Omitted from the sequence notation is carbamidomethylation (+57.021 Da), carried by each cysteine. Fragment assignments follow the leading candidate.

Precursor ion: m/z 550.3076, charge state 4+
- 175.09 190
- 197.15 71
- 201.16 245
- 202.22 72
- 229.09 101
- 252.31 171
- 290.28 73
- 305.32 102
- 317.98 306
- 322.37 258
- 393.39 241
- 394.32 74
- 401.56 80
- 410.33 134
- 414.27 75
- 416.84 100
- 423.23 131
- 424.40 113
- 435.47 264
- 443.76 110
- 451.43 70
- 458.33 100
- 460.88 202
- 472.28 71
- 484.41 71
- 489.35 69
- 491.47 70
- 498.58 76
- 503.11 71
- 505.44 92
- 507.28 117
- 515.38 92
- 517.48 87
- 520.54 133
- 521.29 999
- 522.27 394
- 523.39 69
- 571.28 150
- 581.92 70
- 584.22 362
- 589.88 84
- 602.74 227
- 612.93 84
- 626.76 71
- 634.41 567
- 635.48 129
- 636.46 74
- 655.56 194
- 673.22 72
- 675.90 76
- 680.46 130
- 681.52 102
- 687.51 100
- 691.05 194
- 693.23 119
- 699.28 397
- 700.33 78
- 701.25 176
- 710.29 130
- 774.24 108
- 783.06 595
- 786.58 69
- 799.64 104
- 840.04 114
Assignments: 175.09 is y1; 322.37 is y2; 393.39 is y3; 197.15 is y3 2+; 521.29 is y4; 634.41 is y5; 317.98 is y5 2+; 691.05 is y12 2+; 414.27 is b3; 655.56 is b6; 699.28 is b12 2+; 783.06 is b14 2+; 687.51 is y6-H2O; 584.22 is y10 2+ or b5; 394.32 is y3 iso1; 522.27 is y4 iso1; 635.48 is y5 iso1
First choice: ARWGLAYTLLHNPALQAFR (90%)
Chemical formula: C103H156N30O24; Calculated mass: 2197.1909 Da; Share of listed intensity explained: 50%; Bond coverage: 9 of 18; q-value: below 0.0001; Source protein: Receptor for retinol uptake STRA6 (STRA6, Q0V8E7); Location: 636-654; Species: Bos taurus; Neutral mass: 2197.201 Da; Residues the ladder does not order: A1-W3, G4-A6, T8-N12, P13-A14

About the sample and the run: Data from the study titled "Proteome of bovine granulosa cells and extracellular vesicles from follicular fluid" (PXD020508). This sample is of Bos taurus origin. Sample details: material: follicular fluid extracellular vesicles; setting: small antral follicles 3-6 mm; extract: SDS-PAGE 10 bands, in-gel trypsin digest. Digestion: trypsin. MS/MS acquired on LTQ Orbitrap Velos. MS2 resolution: low (0.5 m/z tolerance).